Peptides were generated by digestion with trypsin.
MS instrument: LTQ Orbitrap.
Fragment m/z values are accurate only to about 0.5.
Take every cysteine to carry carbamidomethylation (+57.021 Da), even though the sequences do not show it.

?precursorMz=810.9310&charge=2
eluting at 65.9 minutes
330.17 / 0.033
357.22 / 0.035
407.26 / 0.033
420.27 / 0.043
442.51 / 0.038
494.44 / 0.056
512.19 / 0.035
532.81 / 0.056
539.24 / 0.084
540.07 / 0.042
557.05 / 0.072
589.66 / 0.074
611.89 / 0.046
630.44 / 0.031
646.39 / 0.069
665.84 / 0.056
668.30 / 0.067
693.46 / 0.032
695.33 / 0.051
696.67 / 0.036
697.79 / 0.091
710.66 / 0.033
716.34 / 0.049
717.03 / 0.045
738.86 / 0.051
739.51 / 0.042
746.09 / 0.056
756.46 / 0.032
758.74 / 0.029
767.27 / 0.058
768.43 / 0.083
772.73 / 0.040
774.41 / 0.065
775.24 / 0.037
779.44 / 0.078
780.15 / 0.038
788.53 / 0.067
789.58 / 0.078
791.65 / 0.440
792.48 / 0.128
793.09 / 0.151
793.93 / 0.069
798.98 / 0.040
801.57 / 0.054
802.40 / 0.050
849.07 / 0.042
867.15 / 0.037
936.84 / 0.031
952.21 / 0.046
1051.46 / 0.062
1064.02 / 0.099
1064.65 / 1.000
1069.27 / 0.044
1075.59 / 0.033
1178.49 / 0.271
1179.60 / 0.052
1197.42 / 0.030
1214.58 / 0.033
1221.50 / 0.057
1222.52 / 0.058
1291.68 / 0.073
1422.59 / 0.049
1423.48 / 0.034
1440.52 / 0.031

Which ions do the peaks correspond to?
407.26 = y3 +LLR(+6); 739.51 = y6 +CTA; 1064.65 = y9 +PNN; 532.81 = y9^2; 1178.49 = y10 +N; 1291.68 = y11 +L; 646.39 = y11^2; 330.17 = b3 +SLE; 768.43 = b7; 1214.58 = b11; 539.24 = b5-H2O; 1197.42 = b11-NH3; 1422.59 = b13-H2O; 1179.60 = y10 isotope; 1423.48 = b13-H2O isotope

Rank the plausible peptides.
1. SLELNPNNCTALLR(+6) (firm)

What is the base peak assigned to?
m/z 1064.65 is y9: the last 9 residues (PNNCTALLR), charge 1+.

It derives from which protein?
Protein SGT1 homolog (Sugt1, Q9CX34), residues 71 to 84.